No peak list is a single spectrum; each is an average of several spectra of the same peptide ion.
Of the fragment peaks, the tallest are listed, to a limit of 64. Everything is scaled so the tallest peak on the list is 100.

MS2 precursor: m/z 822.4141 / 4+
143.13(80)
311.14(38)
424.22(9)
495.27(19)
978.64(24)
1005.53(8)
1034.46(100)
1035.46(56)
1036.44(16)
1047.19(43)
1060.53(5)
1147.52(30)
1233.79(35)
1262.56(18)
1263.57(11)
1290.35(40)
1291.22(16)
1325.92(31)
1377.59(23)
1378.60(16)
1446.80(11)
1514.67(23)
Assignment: AAALPAAAALEMLHAASLVHDDLPC[Carbamidomethyl]FDAAPTR [0.90]
Modifications: carbamidomethylation on C25 | Share of listed intensity explained: 86% | Order not shown by the fragments: A3-P5, E11-L13, A15-V19, P24-R32
Interpreted peaks: 1034.46 [y9] | 143.13 [b2] | 1035.46 [y9 isotope] | 1047.19 [y19^2+] | 1290.35 [y23^2+] | 1233.79 [y22^2+] | 1325.92 [y24^2+] | 1147.52 [y10] | 978.64 [y18^2+] | 1514.67 [y13] | 1377.59 [y12] | 495.27 [b6] | 1262.56 [y11] | 1378.60 [y12 isotope] | 1263.57 [y11 isotope] | 424.22 [b5]

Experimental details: The sample comes from Zea mays. Precursors were fragmented using HCD. Expect fragment mass errors of up to 0.5 m/z.